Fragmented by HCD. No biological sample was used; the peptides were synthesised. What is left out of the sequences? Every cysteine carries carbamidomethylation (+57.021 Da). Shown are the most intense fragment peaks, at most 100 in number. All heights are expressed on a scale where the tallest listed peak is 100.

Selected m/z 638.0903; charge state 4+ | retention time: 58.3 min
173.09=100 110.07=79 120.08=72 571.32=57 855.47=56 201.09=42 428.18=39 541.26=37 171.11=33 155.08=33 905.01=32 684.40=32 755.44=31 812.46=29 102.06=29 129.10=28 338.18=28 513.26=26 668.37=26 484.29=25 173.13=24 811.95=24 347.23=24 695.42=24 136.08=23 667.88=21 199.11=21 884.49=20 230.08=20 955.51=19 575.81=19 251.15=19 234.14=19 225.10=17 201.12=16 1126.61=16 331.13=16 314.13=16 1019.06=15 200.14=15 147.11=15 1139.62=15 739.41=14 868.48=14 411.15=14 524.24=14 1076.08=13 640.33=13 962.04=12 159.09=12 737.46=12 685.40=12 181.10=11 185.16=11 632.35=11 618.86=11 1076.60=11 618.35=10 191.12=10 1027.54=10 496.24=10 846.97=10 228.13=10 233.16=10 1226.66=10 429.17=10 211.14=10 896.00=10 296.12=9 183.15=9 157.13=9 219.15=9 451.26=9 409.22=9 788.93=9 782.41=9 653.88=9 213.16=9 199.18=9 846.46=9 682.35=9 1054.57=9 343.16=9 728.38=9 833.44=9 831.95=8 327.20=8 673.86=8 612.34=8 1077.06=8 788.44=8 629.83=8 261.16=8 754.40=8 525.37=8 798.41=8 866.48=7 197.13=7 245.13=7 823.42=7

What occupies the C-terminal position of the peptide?
Residue: lysine (K).

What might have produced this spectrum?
{"AEPTDNLVSPVRALAMEALSHLSK": "near certain, 99%"}

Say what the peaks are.
173.09: a2 | 110.07: H immonium | 571.32: y5 | 855.47: y16^2 | 201.09: b2 | 428.18: internal-PTDN | 541.26: internal-PTDNL | 905.01: y17^2 | 684.40: y6 | 755.44: y7 | 812.46: y15^2 13C | 102.06: E immonium | 129.10: y1-H2O | 338.18: internal-LSH | 484.29: y4 | 811.95: y15^2 | 347.23: y3 | 884.49: y8 | 234.14: y2 | 1126.61: y21^2 | 331.13: internal-TDN | 314.13: internal-PTD | 147.11: y1 | 1076.08: y20^2 | 640.33: b12^2 | 896.00: y17-H2O^2 | 296.12: internal-PTD-H2O | 451.26: internal-LSHL | 846.46: y16-H2O^2 | 343.16: internal-DNL | 833.44: b16^2 | 327.20: internal-NLV | 866.48: y8-H2O

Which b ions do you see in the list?
b2, b12 and b16.

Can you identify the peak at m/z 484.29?
The ion y4 accounts for m/z 484.29: the last 4 residues (HLSK), charge 1+.

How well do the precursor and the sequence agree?
Calculation gives m/z 638.0903, hence an error of +0.1 ppm.

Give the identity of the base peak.
At m/z 173.09 the ion is a2, which denotes the first 2 residues (AE), charge 1+, minus CO.